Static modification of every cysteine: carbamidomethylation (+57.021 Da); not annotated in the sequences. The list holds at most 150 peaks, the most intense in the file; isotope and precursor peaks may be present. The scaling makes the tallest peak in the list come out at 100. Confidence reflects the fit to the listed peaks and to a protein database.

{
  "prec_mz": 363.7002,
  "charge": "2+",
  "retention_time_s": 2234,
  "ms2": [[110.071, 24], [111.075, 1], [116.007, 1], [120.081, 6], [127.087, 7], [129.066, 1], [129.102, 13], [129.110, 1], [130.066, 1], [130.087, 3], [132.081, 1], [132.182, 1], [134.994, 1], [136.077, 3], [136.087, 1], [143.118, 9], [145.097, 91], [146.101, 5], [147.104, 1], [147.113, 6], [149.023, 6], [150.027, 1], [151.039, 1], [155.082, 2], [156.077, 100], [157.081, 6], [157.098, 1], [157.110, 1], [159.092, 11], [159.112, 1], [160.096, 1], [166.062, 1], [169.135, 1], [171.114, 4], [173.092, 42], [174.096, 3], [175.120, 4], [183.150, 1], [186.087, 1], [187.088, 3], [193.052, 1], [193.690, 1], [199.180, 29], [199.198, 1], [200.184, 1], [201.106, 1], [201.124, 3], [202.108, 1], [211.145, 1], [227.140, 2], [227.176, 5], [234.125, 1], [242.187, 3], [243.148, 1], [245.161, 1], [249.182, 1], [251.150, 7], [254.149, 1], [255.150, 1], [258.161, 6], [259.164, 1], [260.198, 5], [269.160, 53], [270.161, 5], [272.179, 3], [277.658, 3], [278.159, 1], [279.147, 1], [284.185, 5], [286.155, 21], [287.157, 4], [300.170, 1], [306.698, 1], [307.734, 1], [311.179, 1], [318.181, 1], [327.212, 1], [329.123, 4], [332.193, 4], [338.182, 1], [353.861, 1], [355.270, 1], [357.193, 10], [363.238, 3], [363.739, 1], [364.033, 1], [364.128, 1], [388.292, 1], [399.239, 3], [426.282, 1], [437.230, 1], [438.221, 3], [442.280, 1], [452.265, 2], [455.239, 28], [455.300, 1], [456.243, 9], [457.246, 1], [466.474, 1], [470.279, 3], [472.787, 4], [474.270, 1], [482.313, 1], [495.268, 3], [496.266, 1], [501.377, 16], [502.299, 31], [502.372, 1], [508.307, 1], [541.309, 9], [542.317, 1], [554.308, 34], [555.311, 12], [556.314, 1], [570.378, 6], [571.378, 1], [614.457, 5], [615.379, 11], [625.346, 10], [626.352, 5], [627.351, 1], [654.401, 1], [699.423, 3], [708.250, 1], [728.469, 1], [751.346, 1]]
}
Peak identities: 110.071 is imm. H, 111.075 is imm. H iso1, 143.118 is internal-AV-28, 145.097 is a2, 146.101 is a2 iso1, 147.104 is a2 iso2, 155.082 is b2-18, 156.077 is y1, 157.081 is y1 iso1, 159.092 is imm. W, 160.096 is imm. W iso1, 171.114 is internal-AV, 173.092 is b2, 174.096 is b2 iso1, 251.150 is y2-18, 254.149 is b3-18, 258.161 is internal-VW-28, 259.164 is internal-VW-28 iso1, 269.160 is y2, 270.161 is y2 iso1, 277.658 is y4^2, 278.159 is y4^2 iso1, 286.155 is internal-VW, 287.157 is internal-VW iso1, 300.170 is internal-WL, 357.193 is internal-AVW, 399.239 is internal-VWL, 437.230 is y3-18, 455.239 is y3, 456.243 is y3 iso1, 457.246 is y3 iso2, 470.279 is internal-AVWL, 554.308 is y4, 555.311 is y4 iso1, 556.314 is y4 iso2, 625.346 is y5, 626.352 is y5 iso1, 627.351 is y5 iso2
Proposed peptide: TAVWLH 98%
Mods: none
Theoretical neutral mass: 725.3861 Da
Mass error: -0.3 ppm
Matched intensity: 67%
Bond coverage: 5 of 5
Protein match: Nucleoside diphosphate-linked moiety X motif 6 (NUDT6, P53370)
Residues: 91-96
Organism: Homo sapiens
Order not fixed by the main ion series: none

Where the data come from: Material from Homo sapiens was analysed. Fragmentation type: HCD.